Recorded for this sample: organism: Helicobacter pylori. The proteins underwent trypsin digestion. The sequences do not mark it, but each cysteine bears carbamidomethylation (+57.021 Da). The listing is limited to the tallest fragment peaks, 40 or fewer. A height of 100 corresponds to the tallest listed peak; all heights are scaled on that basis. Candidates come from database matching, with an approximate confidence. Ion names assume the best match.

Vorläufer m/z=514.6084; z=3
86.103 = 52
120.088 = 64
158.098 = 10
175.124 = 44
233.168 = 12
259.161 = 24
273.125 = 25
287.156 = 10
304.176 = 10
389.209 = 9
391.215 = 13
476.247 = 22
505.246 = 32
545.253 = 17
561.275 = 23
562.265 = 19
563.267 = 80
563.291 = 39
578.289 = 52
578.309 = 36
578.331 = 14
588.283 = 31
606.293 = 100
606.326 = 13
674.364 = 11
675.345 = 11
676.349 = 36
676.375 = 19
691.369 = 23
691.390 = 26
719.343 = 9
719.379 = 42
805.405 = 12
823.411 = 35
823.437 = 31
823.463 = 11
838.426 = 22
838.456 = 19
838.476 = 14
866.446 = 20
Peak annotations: y1-NH3 at 158.098 | y1 at 175.124 | y2-NH3 at 273.125 | b2-NH3 at 287.156 | b2 at 304.176 | y3 at 389.209 | b3 at 391.215 | y4 at 476.247 | b4 at 505.246 | y5-H2O at 545.253 | y5 at 563.267 | a5 at 578.309 | b5-H2O at 588.283 | b5 at 606.293 | b12-H2O(2+) at 675.345 | y6 at 676.375 | a6 at 691.390 | b6 at 719.379 | y7-H2O at 805.405 | y7 at 823.437 | a7 at 838.456 | b7 at 866.446
Peptide: RFSNTLFLSSVDR [secure]
PTMs: none; Error: +2.3 ppm; Matched intensity: 57%; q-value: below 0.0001; Source protein: Membrane protein insertase YidC (yidC, O25989); Protein positions: 252-264; Neutral mass: 1540.803 Da; Order taken from the database: R1-F2, V11-D12